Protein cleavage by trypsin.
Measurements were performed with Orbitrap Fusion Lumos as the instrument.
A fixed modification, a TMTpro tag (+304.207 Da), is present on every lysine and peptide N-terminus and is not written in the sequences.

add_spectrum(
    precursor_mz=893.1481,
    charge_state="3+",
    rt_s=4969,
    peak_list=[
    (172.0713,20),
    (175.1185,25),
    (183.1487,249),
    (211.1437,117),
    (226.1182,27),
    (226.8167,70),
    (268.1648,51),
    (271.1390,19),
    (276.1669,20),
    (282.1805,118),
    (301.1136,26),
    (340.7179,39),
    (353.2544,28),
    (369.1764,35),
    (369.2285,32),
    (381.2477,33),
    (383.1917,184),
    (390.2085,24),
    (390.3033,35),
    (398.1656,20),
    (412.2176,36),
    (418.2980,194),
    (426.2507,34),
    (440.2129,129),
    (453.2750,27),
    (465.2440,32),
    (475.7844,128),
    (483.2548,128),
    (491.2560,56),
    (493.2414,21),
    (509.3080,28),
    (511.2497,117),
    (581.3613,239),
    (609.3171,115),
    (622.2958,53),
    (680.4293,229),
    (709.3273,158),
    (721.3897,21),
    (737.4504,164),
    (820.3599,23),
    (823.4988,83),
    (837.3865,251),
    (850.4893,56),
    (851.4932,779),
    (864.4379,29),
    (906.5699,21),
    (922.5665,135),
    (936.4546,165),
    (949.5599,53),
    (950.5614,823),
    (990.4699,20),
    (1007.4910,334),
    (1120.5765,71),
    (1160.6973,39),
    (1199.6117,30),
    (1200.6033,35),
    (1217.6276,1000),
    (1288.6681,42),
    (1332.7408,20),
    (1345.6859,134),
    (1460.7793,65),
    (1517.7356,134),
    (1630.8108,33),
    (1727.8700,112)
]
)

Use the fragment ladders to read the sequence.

Precursor record: m/z 893.1481 | charge 3+ | neutral mass 2676.422 Da.

In the y series, reading runs from the C-terminus and begins at water plus a proton (19.018):
y1 175.1185: +156.1007 = R
y2 276.1669: +101.0484 = T
y3 390.2085: +114.0416 = N
y4 491.2560: +101.0475 = T
y5 622.2958: +131.0398 = M
y6 709.3273: +87.0315 = S
y7 837.3865: +128.0592 = Q
y8 936.4546: +99.0681 = V
y9 1007.4910: +71.0364 = A
y10 1120.5765: +113.0855 = L/I
y11 1217.6276: +97.0511 = P
y12 1288.6681: +71.0405 = A
y13 1345.6859: +57.0178 = G
y15 1517.7356: +172.0497 = a gap that could be D + G
y16 1630.8108: +113.0752 = L/I
y17 1727.8700: +97.0592 = P
MH+ exceeds the last y ion by 949.56, corresponding to residues not identified by this step

The b series goes from the N-terminus, and its starting value is a proton (1.007):
b1 418.2980: +417.2907 = L/I with the terminal +304.21
b2 581.3613: +163.0633 = Y
b3 680.4293: +99.0680 = V
b4 737.4504: +57.0211 = G
b5 851.4932: +114.0428 = N
b6 950.5614: +99.0682 = V
b8 1160.6973: +210.1359 = a gap that could be L/I + P
b10 1332.7408: +172.0435 = a gap that could be D + G

These singly charged ions give only part of the sequence: LYVGNVPL[172.0435]GAPLAVQSMTNTR. Mass does not tell L from I, so L stands for either.

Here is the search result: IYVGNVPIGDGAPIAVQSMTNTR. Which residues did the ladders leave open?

The gap of 172.0435 is GD, calculated 172.048.
The whole peptide comes to 2676.423 Da, against 2676.422 measured.

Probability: 0.99
Labelled peaks: int GN = 172.0713, y1 = 175.1185, int PI-CO = 183.1487, int PI = 211.1437, int GAP = 226.1182, int PIG = 268.1648, int VGN = 271.1390, y2 = 276.1669, int API = 282.1805, int GDGA = 301.1136, int PIAV = 381.2477, int PIGD = 383.1917, y3 = 390.2085, a1 = 390.3033, b1 = 418.2980, int PIGDG = 440.2129, y4 = 491.2560, int PIAVQ = 509.3080, int PIGDGA = 511.2497, b2 = 581.3613, y11²⁺ = 609.3171, y5 = 622.2958, b3 = 680.4293, y6 = 709.3273, b4 = 737.4504, y7-NH3 = 820.3599, a5 = 823.4988, y7 = 837.3865, b5 = 851.4932, y17²⁺ = 864.4379, a6 = 922.5665, y8 = 936.4546, b6 = 950.5614, y9-NH3 = 990.4699, y9 = 1007.4910, y10 = 1120.5765, b8 = 1160.6973, y11-H2O = 1199.6117, y11-NH3 = 1200.6033, y11 = 1217.6276, y12 = 1288.6681, b10 = 1332.7408, y13 = 1345.6859, y15 = 1517.7356, y16 = 1630.8108, y17 = 1727.8700